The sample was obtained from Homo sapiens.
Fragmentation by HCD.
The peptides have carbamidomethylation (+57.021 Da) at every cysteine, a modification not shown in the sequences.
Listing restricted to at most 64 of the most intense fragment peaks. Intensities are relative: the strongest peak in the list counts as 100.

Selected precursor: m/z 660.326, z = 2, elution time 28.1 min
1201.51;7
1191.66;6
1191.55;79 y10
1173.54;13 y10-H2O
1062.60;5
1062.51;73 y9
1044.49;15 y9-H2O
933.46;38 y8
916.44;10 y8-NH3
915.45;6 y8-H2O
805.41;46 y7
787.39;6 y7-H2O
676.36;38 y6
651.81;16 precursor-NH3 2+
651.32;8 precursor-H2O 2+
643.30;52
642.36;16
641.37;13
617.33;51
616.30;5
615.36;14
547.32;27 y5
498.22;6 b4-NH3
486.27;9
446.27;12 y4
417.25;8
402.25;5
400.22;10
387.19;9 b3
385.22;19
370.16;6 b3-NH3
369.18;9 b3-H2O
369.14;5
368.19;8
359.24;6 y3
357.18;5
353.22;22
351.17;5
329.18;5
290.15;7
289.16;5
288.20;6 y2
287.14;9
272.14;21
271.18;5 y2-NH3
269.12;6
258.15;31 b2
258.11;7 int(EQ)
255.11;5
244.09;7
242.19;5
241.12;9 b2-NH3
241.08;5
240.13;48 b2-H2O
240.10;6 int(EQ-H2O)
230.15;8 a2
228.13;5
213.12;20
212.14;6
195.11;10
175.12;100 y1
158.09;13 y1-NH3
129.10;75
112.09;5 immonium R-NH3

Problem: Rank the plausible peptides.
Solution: KEEQEETSAIR
P(correct): 99%
Also possible: -

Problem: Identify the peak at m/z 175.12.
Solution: Ion y1 is the peak at m/z 175.12: the last residue (R), charge 1+.